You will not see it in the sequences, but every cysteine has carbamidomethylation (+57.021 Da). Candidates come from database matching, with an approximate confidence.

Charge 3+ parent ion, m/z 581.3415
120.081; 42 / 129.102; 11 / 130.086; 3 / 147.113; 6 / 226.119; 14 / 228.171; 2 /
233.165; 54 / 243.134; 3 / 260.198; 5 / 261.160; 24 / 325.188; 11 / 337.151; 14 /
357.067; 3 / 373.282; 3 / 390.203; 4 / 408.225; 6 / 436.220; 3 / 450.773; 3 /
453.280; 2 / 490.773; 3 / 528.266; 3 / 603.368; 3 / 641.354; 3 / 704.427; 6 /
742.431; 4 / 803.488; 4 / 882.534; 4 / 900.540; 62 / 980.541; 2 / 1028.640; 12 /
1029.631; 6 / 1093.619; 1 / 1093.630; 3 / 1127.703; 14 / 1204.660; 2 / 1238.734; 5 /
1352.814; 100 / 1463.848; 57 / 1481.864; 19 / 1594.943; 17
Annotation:
147.113  y1 +K
260.198  y2 +L
373.282  y3 +L
603.368  y5 +TE
704.427  y6 +T
803.488  y7 +V
900.540  y8 +P
450.773  y8^2
1028.640  y9 +K
1127.703  y10 +V
1352.814  y12 +PQ
1481.864  y13 +E
1594.943  y14 +L
261.160  b2 +FL
390.203  b3 +E
129.102  y1-H2O
130.086  y1-NH3
882.534  y8-H2O
1238.734  y11-NH3
1463.848  y13-H2O
233.165  a2
226.119  int PQ
228.171  int VK
243.134  int LE
325.188  int PQV
453.280  int PQVK
528.266  int PVTTE
641.354  int PVTTEL
120.081  immonium F
Ranking:
  FLEPQVKPVTTELLK (prob. 0.99)
Modifications: none
Monoisotopic mass: 1741.0026 Da
Precursor error: +0.1 ppm
Intensity explained: 91%
Bond coverage: 12 of 14
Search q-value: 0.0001
Protein: Importin-7 isoform X1 (LOC113508374, A0A7E5X1V3)
Location: 536-550
Neutral mass: 1741.003 Da

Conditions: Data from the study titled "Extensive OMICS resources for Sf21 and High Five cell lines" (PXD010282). The study covers Spodoptera frugiperda and Trichoplusia ni. The sample: strain: High Five; material: cells; extract: tryptic peptides, high pH reversed-phase prefractionated; method: MaxQuant Andromeda peak list, HCD FTMS. Digestion protease: trypsin. Peaks come from MaxQuant's processed lists, in which most multiply charged fragments are given as 1+.